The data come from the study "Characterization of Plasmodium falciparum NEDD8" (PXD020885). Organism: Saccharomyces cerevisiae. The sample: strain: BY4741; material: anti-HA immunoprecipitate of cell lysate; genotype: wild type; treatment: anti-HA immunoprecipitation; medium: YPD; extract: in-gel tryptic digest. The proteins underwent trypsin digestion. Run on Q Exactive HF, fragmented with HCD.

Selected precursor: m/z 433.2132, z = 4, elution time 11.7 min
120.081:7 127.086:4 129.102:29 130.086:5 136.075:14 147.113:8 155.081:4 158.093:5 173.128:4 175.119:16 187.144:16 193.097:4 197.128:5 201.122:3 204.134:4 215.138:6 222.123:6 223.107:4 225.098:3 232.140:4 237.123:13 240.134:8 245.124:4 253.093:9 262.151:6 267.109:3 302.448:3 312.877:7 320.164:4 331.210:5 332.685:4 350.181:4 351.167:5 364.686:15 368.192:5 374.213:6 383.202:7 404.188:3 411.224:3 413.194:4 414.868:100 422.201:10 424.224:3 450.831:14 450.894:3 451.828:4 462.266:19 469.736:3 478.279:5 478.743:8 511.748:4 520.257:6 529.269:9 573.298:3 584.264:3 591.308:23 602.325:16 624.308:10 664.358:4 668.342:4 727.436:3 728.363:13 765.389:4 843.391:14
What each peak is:
* 175.119 = y1 +R
* 262.151 = y2 +S
* 462.266 = y4 +SI
* 591.308 = y5 +E
* 728.363 = y6 +H
* 364.686 = y6++
* 843.391 = y7 +D
* 422.201 = y7++
* 478.743 = y8++ +L
* 529.269 = y9++ +T
* 158.093 = y1-NH3
* 245.124 = y2-NH3
* 573.298 = y5-H2O
* 413.194 = y7-H2O++
* 469.736 = y8-H2O++
* 520.257 = y9-H2O++
* 240.134 = b2-H2O
* 368.192 = b3-H2O
* 584.264 = b5-H2O
Suggested sequence: EKQESATLDHESISR
Probability: 99%
Close rivals: none
Monoisotopic mass: 1728.8279 Da | Error: -2.4 ppm | Cleavages seen: 8 of 14 | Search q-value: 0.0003 | From protein: Manganese resistance protein MNR2 (MNR2, P35724) | Organism: Saccharomyces cerevisiae | Measured neutral mass: 1728.824 Da